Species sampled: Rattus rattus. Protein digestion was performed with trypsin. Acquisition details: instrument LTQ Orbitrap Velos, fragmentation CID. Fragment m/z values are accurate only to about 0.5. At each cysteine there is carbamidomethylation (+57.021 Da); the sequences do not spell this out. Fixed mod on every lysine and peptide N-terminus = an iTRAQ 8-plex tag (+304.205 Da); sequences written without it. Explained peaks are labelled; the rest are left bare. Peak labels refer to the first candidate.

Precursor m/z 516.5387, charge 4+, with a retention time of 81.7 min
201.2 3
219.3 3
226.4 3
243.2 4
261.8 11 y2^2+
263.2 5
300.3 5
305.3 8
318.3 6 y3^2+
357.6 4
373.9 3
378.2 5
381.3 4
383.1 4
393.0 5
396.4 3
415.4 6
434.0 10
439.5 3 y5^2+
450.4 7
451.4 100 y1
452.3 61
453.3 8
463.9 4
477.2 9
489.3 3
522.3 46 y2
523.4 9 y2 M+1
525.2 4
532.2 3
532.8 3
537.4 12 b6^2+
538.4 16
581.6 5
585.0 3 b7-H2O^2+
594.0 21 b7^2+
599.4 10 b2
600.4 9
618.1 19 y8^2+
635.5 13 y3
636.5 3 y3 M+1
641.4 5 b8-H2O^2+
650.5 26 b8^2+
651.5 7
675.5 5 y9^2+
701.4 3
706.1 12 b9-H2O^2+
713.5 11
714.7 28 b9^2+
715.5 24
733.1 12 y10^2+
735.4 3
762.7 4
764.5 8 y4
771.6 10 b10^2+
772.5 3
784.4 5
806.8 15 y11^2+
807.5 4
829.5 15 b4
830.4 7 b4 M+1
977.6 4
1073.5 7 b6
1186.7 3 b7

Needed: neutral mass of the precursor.
2062.126 Da. Working: subtract the proton mass 1.00728 from the m/z, then multiply by 4.

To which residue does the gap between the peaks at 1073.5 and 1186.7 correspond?
The separation is 113.2, consistent with leucine or isoleucine (L/I) at residue mass 113.1.

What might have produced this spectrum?
FFDDPM[+15.9949]LLELAK
Est. probability: 0.99
Could also be: none

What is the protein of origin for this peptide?
116 kDa U5 small nuclear ribonucleoprotein component (Eftud2, F1LM66, Rattus norvegicus), residues 949 to 960.

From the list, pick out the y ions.
y1, y2, y3, y4, y5, y8, y9, y10 and y11.

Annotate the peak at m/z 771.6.
The identity of the m/z 771.6 peak is b10^2+: the first 10 residues (FFDDPMLLEL), charge 2+.

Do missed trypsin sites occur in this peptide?
There are none.